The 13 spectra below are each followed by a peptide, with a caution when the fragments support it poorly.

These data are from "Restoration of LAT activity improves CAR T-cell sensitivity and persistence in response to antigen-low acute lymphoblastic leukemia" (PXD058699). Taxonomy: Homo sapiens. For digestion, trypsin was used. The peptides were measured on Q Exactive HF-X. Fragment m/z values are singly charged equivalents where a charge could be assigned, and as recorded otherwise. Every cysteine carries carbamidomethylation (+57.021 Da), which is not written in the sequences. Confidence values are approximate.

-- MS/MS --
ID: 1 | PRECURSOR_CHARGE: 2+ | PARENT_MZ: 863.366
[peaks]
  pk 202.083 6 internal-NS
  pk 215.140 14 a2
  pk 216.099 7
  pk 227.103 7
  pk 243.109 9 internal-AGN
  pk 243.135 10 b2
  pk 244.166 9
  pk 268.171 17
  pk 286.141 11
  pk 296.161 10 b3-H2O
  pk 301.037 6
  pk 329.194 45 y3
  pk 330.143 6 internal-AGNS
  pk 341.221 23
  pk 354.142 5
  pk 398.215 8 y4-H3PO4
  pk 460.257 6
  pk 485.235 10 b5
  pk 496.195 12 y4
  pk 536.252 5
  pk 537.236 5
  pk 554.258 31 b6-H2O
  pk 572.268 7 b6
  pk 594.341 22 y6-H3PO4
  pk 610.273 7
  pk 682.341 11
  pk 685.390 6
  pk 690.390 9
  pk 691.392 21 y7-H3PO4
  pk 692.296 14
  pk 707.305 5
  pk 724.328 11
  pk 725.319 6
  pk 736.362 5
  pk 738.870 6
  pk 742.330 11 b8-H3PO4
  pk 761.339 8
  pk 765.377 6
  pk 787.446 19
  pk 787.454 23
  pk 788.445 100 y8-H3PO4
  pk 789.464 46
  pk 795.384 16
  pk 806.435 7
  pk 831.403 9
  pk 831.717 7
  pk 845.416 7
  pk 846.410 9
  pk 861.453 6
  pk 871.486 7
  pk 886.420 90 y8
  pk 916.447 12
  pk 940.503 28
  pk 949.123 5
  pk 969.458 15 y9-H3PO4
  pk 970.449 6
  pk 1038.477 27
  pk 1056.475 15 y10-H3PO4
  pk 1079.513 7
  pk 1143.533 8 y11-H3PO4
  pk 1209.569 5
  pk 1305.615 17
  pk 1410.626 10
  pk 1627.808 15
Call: ELAGNSST(+79.97)PPPVS(+79.97)PGR
Probability correct: 0.95
Alternatives: nothing close
PTMs: phosphorylation on T8 and phosphorylation on S13

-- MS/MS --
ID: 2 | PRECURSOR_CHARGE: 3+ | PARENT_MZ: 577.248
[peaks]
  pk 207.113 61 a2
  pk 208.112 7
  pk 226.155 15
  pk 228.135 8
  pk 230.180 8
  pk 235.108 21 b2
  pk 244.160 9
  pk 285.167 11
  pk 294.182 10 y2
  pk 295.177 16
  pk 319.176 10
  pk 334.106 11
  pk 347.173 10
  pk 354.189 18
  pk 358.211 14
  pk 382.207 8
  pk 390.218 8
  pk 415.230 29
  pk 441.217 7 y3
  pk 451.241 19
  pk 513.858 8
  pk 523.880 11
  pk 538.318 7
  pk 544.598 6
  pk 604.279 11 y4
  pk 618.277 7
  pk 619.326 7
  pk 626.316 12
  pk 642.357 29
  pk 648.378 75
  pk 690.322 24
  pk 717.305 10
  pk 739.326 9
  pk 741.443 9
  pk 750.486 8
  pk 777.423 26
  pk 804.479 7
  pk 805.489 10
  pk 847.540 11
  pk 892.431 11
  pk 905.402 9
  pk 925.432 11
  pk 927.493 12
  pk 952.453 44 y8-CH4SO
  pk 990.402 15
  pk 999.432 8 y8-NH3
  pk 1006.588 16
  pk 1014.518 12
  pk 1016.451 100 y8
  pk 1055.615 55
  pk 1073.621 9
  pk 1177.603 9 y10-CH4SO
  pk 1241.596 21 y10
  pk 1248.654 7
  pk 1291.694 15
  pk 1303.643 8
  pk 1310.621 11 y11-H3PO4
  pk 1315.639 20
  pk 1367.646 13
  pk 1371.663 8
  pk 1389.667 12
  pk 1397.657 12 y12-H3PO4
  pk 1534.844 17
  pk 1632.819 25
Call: YASS(+79.97)PKPNNSYM(+15.99)FK
Probability correct: 0.80
Alternatives: YAS(+79.97)SPKPNNSYM(+15.99)FK (0.15)

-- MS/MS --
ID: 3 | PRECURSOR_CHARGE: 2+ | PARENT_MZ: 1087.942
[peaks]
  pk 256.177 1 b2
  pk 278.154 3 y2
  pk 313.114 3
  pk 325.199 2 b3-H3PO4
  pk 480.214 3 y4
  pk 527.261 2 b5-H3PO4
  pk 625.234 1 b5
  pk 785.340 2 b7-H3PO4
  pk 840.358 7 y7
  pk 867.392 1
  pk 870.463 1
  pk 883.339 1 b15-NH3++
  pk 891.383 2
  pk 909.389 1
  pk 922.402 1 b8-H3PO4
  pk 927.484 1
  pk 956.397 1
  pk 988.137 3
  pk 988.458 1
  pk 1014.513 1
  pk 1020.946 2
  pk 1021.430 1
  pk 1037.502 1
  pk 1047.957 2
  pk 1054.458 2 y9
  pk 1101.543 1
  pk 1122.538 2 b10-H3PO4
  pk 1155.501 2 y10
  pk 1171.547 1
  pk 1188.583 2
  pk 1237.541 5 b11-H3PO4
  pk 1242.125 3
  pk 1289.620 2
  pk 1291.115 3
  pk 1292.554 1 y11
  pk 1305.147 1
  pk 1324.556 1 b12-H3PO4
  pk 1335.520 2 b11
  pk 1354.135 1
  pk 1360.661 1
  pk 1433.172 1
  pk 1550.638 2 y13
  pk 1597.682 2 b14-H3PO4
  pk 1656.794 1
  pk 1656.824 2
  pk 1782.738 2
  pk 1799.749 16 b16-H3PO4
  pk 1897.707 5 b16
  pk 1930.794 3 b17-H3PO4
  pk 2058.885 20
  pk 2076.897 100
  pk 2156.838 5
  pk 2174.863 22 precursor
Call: RVS(+79.97)SDEEHTVDSCISDMK
Probability correct: 0.75
Alternatives: RVSS(+79.97)DEEHTVDSCISDMK (0.20)

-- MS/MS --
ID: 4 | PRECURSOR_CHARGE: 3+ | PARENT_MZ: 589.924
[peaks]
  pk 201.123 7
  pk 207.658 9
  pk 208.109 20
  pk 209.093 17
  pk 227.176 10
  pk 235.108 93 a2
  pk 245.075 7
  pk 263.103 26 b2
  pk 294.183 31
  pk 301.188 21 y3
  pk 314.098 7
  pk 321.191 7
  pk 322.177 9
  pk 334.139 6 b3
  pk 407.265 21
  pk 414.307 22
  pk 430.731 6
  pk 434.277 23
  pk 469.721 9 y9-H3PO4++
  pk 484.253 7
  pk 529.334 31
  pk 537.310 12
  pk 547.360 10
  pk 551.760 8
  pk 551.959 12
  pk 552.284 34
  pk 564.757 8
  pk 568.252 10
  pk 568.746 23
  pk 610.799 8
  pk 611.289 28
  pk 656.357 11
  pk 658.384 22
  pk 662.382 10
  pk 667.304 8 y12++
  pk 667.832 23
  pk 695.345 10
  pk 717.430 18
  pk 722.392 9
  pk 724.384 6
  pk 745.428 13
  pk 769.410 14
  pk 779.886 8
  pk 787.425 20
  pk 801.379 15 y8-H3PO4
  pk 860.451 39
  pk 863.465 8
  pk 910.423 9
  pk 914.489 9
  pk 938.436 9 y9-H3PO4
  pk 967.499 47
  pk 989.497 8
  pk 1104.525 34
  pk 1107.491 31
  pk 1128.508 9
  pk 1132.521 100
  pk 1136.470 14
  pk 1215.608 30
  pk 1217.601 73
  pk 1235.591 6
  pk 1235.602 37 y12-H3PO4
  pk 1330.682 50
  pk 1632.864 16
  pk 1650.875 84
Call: DFATPSLHTSDQS(+79.97)PGK
Probability correct: 0.75
Alternatives: DFATPSLHTS(+79.97)DQSPGK (0.10)

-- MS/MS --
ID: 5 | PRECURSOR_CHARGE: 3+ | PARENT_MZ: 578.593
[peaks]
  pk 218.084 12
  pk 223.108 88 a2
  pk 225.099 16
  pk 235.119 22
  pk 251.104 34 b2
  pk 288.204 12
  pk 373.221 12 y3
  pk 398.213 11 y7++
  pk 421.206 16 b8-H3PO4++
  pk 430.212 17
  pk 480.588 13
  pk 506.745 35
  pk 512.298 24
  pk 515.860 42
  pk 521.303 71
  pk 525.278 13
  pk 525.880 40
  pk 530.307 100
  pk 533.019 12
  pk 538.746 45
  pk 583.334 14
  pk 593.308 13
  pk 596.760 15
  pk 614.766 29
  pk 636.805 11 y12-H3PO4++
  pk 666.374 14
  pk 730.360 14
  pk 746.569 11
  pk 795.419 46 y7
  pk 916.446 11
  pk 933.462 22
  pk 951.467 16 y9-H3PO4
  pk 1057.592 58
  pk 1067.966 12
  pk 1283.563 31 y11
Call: SYISPHSS(+79.97)PSHTPTR
Probability correct: 0.55
Alternatives: SYIS(+79.97)PHSSPSHTPTR (0.20); SYISPHS(+79.97)SPSHTPTR (0.15)

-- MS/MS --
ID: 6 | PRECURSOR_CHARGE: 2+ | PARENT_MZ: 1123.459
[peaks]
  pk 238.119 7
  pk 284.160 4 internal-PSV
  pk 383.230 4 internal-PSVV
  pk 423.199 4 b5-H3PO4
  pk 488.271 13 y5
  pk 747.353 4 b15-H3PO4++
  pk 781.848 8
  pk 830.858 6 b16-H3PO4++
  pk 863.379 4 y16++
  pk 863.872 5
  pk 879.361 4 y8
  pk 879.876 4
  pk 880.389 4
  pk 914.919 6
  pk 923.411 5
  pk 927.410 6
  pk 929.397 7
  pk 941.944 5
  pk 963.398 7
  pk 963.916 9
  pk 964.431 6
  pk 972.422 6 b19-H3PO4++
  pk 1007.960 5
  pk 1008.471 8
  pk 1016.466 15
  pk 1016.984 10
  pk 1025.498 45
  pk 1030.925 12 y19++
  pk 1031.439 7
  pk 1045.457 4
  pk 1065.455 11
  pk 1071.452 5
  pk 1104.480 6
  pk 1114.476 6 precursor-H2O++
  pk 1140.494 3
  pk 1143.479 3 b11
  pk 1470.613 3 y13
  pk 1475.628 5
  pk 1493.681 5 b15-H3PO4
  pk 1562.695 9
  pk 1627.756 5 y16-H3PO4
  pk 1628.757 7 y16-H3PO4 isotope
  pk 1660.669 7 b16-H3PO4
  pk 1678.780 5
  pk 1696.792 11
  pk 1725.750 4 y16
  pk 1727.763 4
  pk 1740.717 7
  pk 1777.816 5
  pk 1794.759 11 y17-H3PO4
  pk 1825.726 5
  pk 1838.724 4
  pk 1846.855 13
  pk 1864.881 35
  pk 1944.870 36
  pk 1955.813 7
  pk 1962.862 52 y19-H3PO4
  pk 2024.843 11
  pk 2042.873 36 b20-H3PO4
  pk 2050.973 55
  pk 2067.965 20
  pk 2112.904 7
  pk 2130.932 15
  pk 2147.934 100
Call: GQPAS(+79.97)PSAHMVSHSHS(+79.97)PSVVS
Probability correct: 0.95
Alternatives: nothing close
PTMs: phosphorylation on S5 and phosphorylation on S16

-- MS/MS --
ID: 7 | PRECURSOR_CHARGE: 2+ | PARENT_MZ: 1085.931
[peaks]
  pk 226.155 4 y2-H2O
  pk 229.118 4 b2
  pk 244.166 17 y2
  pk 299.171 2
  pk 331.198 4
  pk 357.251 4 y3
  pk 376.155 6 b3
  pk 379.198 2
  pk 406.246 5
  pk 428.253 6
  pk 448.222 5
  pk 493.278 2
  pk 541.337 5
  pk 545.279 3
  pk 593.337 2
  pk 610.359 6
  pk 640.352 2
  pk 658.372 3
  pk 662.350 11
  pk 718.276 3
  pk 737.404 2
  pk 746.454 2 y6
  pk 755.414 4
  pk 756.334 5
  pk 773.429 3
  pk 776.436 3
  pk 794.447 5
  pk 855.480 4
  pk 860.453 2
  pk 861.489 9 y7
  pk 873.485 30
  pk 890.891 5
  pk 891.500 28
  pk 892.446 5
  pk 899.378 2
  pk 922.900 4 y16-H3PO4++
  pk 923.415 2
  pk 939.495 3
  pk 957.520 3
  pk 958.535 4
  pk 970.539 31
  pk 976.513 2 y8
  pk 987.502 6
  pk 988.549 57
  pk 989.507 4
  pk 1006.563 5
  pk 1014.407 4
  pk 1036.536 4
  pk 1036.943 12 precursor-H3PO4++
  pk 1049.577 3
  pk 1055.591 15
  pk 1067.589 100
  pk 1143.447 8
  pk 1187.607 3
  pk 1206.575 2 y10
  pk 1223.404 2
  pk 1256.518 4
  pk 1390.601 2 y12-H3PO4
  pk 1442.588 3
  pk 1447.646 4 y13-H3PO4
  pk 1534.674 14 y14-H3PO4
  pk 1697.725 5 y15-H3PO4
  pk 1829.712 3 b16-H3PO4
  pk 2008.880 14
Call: VEM(+15.99)YSGS(+79.97)DDDDDFNKLPK
Probability correct: 0.90
Alternatives: VEM(+15.99)YS(+79.97)GSDDDDDFNKLPK (0.10)
PTMs: oxidation on M3 and phosphorylation on S7

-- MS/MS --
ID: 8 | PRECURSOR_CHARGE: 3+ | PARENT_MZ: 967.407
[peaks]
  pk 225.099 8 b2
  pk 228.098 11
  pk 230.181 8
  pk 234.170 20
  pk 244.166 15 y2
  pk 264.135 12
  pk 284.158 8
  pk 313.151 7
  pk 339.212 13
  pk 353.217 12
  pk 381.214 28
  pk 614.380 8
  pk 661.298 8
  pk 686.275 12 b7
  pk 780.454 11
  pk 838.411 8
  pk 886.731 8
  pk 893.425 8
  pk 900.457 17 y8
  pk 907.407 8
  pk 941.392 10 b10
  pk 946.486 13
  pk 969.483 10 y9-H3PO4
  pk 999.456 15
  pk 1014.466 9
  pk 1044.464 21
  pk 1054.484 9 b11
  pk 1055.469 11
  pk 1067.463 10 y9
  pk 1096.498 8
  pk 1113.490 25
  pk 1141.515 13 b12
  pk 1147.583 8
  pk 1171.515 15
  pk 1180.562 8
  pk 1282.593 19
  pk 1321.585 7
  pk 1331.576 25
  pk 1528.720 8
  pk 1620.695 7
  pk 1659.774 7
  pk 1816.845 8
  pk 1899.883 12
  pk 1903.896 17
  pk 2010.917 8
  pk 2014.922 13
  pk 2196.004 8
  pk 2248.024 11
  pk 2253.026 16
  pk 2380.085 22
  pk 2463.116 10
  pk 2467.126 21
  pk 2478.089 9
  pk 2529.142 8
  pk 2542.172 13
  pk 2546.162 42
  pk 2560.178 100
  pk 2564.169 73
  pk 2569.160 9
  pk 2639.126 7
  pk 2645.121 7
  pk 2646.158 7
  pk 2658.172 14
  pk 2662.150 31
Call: SHSESASPSALSSS(+79.97)PNNLS(+79.97)PTGWSQPK
Probability correct: 0.70
Alternatives: SHSESASPSALSS(+79.97)SPNNLS(+79.97)PTGWSQPK (0.15)

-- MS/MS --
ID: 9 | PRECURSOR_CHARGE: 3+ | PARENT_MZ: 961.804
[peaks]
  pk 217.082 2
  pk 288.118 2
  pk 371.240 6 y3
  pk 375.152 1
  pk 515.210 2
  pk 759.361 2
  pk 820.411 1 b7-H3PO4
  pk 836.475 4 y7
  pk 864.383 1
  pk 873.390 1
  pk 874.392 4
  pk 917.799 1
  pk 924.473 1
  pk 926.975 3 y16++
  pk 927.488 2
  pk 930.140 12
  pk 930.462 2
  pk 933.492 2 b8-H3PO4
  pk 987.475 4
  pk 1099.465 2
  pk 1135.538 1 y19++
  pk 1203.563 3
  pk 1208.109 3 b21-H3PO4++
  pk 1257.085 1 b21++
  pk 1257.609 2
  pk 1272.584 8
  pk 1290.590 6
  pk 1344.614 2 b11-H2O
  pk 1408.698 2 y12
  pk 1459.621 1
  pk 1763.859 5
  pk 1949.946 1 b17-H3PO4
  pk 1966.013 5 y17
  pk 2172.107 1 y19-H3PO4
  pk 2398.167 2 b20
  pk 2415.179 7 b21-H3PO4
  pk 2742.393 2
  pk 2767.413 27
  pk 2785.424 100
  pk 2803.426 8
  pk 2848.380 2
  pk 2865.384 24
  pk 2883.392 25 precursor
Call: ELTNRHS(+79.97)LPFSLPSQMEPRPDVPR
Probability correct: 0.85
Alternatives: ELT(+79.97)NRHSLPFSLPSQMEPRPDVPR (0.05)
PTMs: phosphorylation on S7

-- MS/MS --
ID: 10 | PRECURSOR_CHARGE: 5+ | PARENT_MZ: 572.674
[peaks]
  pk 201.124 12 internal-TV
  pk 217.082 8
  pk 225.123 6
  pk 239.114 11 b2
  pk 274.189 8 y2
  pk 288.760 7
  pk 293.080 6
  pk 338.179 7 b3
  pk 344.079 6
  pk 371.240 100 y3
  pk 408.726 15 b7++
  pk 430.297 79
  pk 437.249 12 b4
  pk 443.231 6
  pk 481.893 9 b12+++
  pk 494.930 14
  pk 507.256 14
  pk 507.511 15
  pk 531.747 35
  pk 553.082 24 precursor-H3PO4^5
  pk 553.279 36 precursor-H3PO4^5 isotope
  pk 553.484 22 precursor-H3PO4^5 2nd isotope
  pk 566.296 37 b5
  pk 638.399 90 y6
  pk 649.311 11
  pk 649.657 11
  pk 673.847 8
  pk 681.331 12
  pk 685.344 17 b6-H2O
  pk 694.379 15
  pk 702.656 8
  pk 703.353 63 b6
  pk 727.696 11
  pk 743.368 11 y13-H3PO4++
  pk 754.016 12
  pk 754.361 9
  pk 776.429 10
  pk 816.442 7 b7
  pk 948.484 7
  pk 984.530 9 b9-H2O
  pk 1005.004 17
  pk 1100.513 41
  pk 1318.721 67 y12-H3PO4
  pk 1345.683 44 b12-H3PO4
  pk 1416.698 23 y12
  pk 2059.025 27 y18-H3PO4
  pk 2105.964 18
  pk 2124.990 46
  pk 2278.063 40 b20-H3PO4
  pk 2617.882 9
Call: HTVVEHLVSHHS(+79.97)PQRTES(+79.97)PGIPVR
Probability correct: 0.80
Alternatives: HTVVEHLVSHHS(+79.97)PQRT(+79.97)ESPGIPVR (0.10)

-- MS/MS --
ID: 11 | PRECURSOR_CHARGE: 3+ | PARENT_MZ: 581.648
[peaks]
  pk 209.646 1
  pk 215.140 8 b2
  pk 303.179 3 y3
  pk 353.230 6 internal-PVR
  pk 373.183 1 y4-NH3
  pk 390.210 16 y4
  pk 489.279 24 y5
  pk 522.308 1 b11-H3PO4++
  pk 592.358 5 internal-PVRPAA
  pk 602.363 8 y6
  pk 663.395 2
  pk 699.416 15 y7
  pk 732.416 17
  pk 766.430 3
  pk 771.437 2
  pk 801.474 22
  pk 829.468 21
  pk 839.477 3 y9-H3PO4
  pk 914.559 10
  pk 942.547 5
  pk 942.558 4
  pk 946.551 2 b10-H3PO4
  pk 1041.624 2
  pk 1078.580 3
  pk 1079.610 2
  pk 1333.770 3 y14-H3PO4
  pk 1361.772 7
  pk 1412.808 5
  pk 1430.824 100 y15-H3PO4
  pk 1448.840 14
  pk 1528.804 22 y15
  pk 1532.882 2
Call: LTPVRPAAAS(+79.97)PIVSGAR
Probability correct: 0.99
Alternatives: nothing close
PTMs: phosphorylation on S10

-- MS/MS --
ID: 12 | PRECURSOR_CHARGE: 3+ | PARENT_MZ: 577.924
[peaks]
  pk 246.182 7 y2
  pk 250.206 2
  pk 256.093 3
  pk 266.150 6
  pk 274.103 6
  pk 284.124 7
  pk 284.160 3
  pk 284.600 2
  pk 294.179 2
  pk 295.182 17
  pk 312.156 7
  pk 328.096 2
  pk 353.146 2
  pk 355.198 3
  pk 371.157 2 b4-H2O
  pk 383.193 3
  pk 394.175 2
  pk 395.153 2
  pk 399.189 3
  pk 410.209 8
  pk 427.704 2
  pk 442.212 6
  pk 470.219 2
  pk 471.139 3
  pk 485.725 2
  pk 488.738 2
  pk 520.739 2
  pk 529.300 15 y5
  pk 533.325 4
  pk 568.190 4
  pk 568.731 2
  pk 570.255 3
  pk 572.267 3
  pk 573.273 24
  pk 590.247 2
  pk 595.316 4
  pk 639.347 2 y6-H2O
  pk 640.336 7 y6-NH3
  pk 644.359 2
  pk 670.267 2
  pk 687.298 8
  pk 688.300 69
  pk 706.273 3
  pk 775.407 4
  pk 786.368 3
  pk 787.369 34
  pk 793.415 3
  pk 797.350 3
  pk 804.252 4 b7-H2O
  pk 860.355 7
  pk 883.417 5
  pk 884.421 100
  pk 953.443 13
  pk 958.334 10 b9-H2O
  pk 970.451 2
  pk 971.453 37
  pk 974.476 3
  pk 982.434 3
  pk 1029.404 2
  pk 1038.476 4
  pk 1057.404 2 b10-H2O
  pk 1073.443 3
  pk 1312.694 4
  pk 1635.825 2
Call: ETGTEHS(+79.97)PGVQPADVK
Probability correct: 0.35
Alternatives: ET(+79.97)GTEHSPGVQPADVK (0.10); ETGT(+79.97)EHSPGVQPADVK (0.10)

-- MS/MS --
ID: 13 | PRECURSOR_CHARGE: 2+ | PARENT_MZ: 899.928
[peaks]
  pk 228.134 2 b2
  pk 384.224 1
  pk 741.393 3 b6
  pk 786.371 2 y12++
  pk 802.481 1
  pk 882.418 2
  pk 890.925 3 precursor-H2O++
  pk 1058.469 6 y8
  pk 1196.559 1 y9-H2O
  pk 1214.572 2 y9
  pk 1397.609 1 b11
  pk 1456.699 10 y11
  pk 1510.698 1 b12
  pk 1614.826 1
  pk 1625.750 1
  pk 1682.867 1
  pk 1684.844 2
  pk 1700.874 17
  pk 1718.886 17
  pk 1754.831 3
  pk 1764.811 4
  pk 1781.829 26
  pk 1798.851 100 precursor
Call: NLDIERPTY(+79.97)TNLNR
Probability correct: 0.80
Alternatives: nothing close